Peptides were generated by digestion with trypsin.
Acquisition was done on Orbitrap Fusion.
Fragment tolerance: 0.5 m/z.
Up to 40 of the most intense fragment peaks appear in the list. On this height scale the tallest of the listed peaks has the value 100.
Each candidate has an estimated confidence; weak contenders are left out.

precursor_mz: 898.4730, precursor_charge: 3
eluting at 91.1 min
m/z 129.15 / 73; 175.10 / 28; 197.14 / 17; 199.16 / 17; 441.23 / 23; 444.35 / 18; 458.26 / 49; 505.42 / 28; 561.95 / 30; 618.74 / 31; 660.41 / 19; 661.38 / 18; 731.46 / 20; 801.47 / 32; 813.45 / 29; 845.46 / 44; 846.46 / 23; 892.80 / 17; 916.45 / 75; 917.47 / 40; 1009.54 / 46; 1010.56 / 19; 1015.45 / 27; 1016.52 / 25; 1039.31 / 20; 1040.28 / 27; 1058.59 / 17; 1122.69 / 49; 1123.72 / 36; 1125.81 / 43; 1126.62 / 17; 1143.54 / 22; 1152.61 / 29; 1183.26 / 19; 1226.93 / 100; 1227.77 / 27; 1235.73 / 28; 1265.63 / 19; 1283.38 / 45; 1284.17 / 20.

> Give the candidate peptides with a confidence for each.
IAINYHTPVIILSDGAVANGSEPWR
Assignment confidence: 99%

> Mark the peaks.
y8 916.45
b10 1122.69
y3 458.26
b9 1009.54
y7 845.46
y8 13C 917.47
b10 13C 1123.72
b11++ 618.74
b10++ 561.95
b7 813.45
b11 1235.73
y1 175.10
b9++ 505.42
y9 1015.45
y7 13C 846.46
y3-NH3 441.23
y11 1143.54
y6 731.46

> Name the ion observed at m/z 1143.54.
m/z 1143.54 corresponds to y11, i.e. the last 11 residues (GAVANGSEPWR), charge 1+.

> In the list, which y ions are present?
y1, y3, y6, y7, y8, y9 and y11.

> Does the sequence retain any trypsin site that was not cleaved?
The peptide contains none.

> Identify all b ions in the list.
b7, b9, b10 and b11.